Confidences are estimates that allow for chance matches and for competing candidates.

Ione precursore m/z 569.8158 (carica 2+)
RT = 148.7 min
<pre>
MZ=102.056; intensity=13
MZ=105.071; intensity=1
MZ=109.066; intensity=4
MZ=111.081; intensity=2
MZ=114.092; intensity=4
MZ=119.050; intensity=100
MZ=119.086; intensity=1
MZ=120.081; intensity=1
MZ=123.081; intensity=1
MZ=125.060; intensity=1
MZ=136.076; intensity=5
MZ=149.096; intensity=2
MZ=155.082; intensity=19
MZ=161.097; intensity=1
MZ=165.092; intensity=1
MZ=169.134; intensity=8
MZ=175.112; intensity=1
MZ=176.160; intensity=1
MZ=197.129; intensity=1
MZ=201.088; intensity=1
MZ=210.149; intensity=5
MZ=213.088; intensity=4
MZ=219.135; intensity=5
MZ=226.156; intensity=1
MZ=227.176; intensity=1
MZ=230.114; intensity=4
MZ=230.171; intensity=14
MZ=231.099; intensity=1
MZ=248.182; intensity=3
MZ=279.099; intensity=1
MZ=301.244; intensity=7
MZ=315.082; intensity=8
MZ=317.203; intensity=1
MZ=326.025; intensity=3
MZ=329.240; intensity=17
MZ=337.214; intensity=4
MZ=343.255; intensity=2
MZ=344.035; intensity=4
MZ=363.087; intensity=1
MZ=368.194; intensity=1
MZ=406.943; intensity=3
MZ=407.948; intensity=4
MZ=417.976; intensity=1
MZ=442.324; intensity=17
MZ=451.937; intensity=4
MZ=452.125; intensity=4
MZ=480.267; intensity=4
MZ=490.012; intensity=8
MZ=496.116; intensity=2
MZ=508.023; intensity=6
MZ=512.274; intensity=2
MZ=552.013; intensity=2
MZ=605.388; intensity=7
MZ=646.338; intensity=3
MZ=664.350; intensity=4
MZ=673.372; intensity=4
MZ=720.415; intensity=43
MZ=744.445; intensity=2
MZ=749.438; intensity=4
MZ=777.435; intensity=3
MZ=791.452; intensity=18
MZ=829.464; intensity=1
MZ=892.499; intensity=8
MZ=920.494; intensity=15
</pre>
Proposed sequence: [+229.1629]-VLYDAEIS
How sure: tentative
Competing matches: [+229.1629]-VLYDAELS [tentative]
Observed mass: 1137.617 Da
Fragment annotation for the first candidate:
720.415,b4
791.452,b5
442.324,b2
329.240,b1
920.494,b6
230.171,tag ion
102.056,immonium E
892.499,a6
301.244,a1
605.388,b3
219.135,y2
136.076,immonium Y

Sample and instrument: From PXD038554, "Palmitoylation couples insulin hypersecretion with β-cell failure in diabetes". Species: Mus musculus. Experimental condition: material: pancreatic islets; extract: acyl-RAC palmitoylated protein enrichment. The protein sample was treated with trypsin for digestion. The peptides were measured on Q Exactive HF.